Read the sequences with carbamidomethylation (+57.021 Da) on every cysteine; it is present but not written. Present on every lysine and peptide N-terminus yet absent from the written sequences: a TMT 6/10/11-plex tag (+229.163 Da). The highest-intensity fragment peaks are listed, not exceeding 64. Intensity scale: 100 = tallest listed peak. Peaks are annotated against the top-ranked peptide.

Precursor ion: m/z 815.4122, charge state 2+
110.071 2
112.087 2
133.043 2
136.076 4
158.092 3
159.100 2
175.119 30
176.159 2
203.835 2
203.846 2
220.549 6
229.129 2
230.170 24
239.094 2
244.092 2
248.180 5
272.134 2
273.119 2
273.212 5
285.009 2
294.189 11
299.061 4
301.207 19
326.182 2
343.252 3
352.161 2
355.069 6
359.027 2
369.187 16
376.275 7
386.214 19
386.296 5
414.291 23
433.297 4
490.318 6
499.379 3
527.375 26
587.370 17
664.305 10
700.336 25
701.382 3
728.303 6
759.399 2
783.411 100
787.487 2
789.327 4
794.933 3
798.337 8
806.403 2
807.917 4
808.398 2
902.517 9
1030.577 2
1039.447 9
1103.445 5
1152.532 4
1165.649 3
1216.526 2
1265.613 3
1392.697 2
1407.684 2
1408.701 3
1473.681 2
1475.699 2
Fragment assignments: 112.087 imm R-17; 136.076 imm Y; 158.092 y1-17; 175.119 y1; 230.170 intact tag; 272.134 y2-18; 273.119 y2-17; 273.212 a1; 301.207 b1; 386.296 a2; 414.291 b2; 499.379 a3; 527.375 b3; 664.305 y5-64; 728.303 y5; 783.411 p-64^2; 787.487 b5; 806.403 p-18^2; 902.517 b6; 1030.577 b7; 1039.447 y8-64; 1103.445 y8; 1152.532 y9-64; 1216.526 y9; 1265.613 y10-64
Assignment: AILPYDQYM(ox)DR
Estimated probability: 0.99
Other candidates: -
PTMs: oxidation on M9
Formula: C70[13C]4H113N16[15N]O22S
Calculated mass: 1628.8071 Da
Matched intensity: 61%
Bonds covered: 7 of 10
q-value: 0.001
Protein: Glucose-6-phosphate isomerase (pgi, A0ABX6NKC6)
Residues: 335-345
Species: Oceanidesulfovibrio marinus
Neutral mass: 1628.810 Da

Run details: The sample originates from Oceanidesulfovibrio marinus. Sample details: run type: fraction series; strain: CS1; material: cells. Enzymatic digestion was performed using trypsin. Spectra were recorded on Q Exactive Plus using HCD fragmentation.